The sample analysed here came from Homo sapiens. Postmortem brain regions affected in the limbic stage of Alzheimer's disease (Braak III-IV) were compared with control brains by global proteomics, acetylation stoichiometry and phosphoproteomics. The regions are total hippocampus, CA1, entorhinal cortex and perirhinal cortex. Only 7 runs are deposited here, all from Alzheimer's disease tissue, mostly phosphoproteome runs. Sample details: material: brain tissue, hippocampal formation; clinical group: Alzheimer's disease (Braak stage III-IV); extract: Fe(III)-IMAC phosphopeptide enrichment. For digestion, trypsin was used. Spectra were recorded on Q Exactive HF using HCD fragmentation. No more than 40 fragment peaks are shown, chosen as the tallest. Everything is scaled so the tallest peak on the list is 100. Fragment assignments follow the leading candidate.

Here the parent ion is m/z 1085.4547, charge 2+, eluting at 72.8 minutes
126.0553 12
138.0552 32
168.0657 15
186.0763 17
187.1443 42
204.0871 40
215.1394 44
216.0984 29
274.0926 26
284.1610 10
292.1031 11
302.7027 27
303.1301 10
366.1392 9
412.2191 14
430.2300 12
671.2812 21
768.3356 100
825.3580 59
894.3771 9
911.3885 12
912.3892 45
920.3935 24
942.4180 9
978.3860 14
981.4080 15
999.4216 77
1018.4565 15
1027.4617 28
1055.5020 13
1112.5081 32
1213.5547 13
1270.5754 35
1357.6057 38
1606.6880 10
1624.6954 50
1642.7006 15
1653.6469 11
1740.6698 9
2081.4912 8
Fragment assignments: a_2 at 187.1443; b_2 at 215.1394; internal SQ at 216.0984; b_3-H2O at 284.1610; internal SQS at 303.1301; b_4-H2O at 412.2191; b_4 at 430.2300; y_6 at 671.2812; y_7 at 768.3356; y_8 at 825.3580; y_9-H2O at 894.3771; y_9 at 912.3892; y_19 2+ at 978.3860; y_10-H2O at 981.4080; y_10 at 999.4216; y_11 at 1112.5081; y_12 at 1213.5547; y_13 at 1270.5754; y_14 at 1357.6057; y_17-H3PO4 at 1642.7006; y_16 at 1653.6469; y_17 at 1740.6698
Hits: {"TLSQSS[Phospho]ESGTLSSGPPGHTME": "80%", "TLSQS[Phospho]SESGTLSSGPPGHTME": "15%"}
The fragments leave the site open.
Taxon: Homo sapiens; Measured neutral mass: 2168.895 Da